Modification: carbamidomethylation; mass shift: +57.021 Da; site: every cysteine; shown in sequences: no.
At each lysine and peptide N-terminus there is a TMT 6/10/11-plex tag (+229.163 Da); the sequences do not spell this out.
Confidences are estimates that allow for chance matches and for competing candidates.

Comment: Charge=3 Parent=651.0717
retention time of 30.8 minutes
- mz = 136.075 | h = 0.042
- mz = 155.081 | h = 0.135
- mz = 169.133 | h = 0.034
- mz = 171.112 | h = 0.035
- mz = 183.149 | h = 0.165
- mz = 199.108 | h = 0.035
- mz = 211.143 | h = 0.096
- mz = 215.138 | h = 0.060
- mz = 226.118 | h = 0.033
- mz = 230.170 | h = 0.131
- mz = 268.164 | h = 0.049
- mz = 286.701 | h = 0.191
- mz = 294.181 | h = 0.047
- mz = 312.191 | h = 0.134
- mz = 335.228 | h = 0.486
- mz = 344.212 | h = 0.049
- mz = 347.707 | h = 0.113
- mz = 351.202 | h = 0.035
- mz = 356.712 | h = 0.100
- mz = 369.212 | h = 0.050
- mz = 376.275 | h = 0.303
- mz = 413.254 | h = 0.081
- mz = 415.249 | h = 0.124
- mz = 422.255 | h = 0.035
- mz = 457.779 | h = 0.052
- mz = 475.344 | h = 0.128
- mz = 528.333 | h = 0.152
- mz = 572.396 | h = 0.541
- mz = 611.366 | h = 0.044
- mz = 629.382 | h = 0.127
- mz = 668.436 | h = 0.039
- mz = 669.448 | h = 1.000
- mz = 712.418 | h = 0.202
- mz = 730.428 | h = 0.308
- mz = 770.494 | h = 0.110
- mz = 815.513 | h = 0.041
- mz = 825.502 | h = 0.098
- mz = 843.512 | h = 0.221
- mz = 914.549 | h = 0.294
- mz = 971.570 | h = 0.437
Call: NALTTLAGPLTPPVK
How sure: 99%
Runners-up: n/a
Modifications: only the fixed ones
Formula: C84[13C]8H157N19[15N]2O24
Backbone bonds with an ion: 13 of 14
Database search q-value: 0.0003
Precursor neutral mass: 1950.193 Da
Fragment ions: internal-GP at 155.08 | internal-TP-CO at 171.11 | internal-PL-CO at 183.15 | internal-TP at 199.11 | internal-PL at 211.14 | internal-LT at 215.14 | internal-AGP at 226.12 | whole tag at 230.17 | internal-GPL at 268.16 | y3(2+) at 286.70 | internal-PPV at 294.18 | internal-PLT at 312.19 | y4(2+) at 335.23 | b1 at 344.21 | internal-GPLT at 369.21 | y1 at 376.28 | b2 at 415.25 | y2 at 475.34 | b3 at 528.33 | y3 at 572.40 | b4-H2O at 611.37 | b4 at 629.38 | y4 at 669.45 | b5-H2O at 712.42 | b5 at 730.43 | y5 at 770.49 | a6 at 815.51 | b6-H2O at 825.50 | b6 at 843.51 | b7 at 914.55 | b8 at 971.57

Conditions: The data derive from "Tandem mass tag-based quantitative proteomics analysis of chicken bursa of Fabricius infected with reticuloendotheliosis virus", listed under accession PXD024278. This one is from Gallus gallus. Conditions of this sample: strain: specific-pathogen-free chicken; material: bursa of Fabricius; fraction: 8. Enzyme used for proteolysis: trypsin. Run on Q Exactive Plus, fragmented with HCD.